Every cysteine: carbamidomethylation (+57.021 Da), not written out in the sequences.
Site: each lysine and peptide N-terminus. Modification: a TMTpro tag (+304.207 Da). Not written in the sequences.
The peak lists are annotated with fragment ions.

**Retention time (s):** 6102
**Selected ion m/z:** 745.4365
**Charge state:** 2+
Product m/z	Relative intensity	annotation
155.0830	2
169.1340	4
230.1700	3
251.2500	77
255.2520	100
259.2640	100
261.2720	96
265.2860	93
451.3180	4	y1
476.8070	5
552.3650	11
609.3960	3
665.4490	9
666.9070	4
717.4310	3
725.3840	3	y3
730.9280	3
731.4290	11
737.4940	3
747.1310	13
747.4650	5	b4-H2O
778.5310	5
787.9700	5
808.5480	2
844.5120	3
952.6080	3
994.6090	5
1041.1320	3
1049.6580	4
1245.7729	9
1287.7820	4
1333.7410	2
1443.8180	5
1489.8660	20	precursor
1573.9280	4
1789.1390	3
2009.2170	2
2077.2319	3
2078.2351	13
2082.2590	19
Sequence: LTFVCNK 50%; alternatively IFRCGTK 5%
Neutral mass: 1488.858 Da

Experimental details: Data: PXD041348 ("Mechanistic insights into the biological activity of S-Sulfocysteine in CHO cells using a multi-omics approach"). Sampled organism(s): Cricetulus griseus. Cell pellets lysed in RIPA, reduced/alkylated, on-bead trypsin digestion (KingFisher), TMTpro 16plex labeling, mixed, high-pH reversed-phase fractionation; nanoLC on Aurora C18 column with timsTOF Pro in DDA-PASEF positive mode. Sample details: run type: fraction series; strain: CHO-K1 GS; material: cells; extract: tryptic peptides, high pH reversed-phase fraction; fraction: fraction 4. The enzyme used for digestion was trypsin. Instrument: timsTOF Pro.